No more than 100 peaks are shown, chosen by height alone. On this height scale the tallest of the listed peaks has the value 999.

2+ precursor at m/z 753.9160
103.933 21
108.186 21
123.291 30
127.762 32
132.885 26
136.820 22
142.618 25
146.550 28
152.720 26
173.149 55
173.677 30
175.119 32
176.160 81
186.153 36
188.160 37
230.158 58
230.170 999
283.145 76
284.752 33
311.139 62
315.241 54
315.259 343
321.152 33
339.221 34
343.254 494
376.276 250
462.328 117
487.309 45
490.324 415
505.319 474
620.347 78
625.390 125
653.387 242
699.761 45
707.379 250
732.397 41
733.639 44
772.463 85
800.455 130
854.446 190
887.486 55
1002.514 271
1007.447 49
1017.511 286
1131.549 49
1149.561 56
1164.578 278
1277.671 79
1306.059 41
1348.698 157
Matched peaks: 376.276: y1+, 505.319: y2+, 620.347: y3+, 707.379: y4+, 854.446: y5+, 1017.511: y6+, 1164.578: y7+, 343.254: b1+, 490.324: b2+, 653.387: b3+, 800.455: b4+, 887.486: b5+, 1002.514: b6+, 1131.549: b7+, 487.309: y2-H2O+, 315.259: a1+, 462.328: a2+, 625.390: a3+, 772.463: a4+, 283.145: FY-CO internal, 311.139: FY internal, 230.170: intact tag
Putative peptide: [TMT6plex]-LFYFSDEK[TMT6plex] - 0.99
Modifications: a TMT 6/10/11-plex tag on the N-terminus and a TMT 6/10/11-plex tag on K8
Chemical formula: C67[13C]8H109N11[15N]2O19
Theoretical neutral mass: 1505.8172 Da
Intensity explained: 81%
Taxon: Canis lupus

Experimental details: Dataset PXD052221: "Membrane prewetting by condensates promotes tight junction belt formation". The sample is from Canis lupus familiaris. Recorded for this sample: strain: MDCK-II. Digested with trypsin. Which instrument? Orbitrap Fusion Lumos.